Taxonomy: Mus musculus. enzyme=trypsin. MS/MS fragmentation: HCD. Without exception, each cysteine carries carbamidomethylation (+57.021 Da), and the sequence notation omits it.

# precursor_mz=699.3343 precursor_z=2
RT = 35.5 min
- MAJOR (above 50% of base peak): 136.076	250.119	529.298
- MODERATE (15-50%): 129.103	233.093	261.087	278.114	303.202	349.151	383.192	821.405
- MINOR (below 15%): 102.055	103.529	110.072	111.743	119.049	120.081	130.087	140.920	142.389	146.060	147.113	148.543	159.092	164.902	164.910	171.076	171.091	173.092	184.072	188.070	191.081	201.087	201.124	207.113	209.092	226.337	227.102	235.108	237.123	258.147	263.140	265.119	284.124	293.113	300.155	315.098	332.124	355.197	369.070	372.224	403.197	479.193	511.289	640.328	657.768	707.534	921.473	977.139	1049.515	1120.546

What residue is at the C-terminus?
Lysine, written K.

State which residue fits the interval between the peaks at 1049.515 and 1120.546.
The distance between the peaks is 71.031, which fits the residue mass of alanine (A), 71.037.

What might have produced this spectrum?
NYAEVYEPEGVK
Confidence in the match: confident

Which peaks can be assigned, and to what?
{"102.055": "Imm-E", "129.103": "y1-H2O", "130.087": "y1-NH3", "136.076": "Imm-Y", "147.113": "y1", "173.092": "internal AE-CO", "201.087": "internal AE", "207.113": "internal YA-CO", "209.092": "internal EP-H2O", "227.102": "internal EP", "235.108": "internal YA", "250.119": "a2", "261.087": "b2-NH3", "263.140": "internal VY", "265.119": "internal YE-CO", "278.114": "b2", "284.124": "internal PEG", "293.113": "internal YE", "300.155": "internal AEV", "303.202": "y3", "332.124": "b3-NH3", "349.151": "b3", "383.192": "internal PEGV", "511.289": "y5-H2O", "529.298": "y5", "640.328": "y6-H2O", "821.405": "y7", "1049.515": "y9", "1120.546": "y10"}

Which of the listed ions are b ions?
b2 and b3.